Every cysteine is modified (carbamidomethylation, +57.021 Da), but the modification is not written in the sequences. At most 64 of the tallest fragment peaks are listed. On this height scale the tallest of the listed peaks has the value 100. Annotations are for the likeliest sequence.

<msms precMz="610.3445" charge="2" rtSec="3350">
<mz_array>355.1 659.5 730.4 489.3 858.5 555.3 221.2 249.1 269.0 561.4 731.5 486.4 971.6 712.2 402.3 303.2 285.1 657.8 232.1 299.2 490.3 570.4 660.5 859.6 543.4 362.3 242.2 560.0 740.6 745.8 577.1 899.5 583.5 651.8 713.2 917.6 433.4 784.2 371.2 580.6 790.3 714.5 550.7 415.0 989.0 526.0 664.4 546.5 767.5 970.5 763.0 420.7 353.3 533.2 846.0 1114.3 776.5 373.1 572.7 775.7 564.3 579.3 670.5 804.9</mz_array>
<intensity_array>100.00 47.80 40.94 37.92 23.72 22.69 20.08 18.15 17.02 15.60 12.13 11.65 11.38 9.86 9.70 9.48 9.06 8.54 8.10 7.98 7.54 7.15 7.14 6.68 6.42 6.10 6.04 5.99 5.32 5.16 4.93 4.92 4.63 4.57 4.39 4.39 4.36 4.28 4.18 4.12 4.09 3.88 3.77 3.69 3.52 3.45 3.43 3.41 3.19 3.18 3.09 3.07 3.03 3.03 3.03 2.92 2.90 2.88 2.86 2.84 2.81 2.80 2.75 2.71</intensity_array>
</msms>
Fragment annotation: 659.5 y7; 730.4 y8; 489.3 y5; 858.5 y9; 221.2 a2; 249.1 b2; 561.4 b5; 486.4 y10²⁺; 971.6 y10; 402.3 y4; 303.2 y3; 285.1 y3-H2O; 232.1 y2; 490.3 b4; 660.5 y7 iso1; 859.6 y9 iso1; 543.4 b5-H2O; 362.3 b3; 560.0 y11²⁺; 899.5 b9-H2O; 917.6 b9; 714.5 b7-NH3; 970.5 b10-H2O
Shortlist:
  TFLQAGLSVAGR (prob. 99%)
Mods: none | Formula: C54H90N16O16 | Theoretical neutral mass: 1218.6721 Da | Precursor error: +1.9 ppm | Share of listed intensity explained: 51% | Cleavages seen: 9 of 11 | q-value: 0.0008 | Taxon: Sus scrofa

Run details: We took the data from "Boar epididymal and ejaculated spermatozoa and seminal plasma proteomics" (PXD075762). The sample was prepared from Sus scrofa domesticus. Sample details: strain: Pietrain; material: ejaculated spermatozoa; health: mature fertile; fraction: gel band 18; extract: SDS extraction, SDS-PAGE in-gel tryptic digest. Proteins were proteolysed with trypsin. Fragmentation: CID; instrument: LTQ Orbitrap Velos. Fragments were measured at unit resolution, so match them within 0.5 m/z.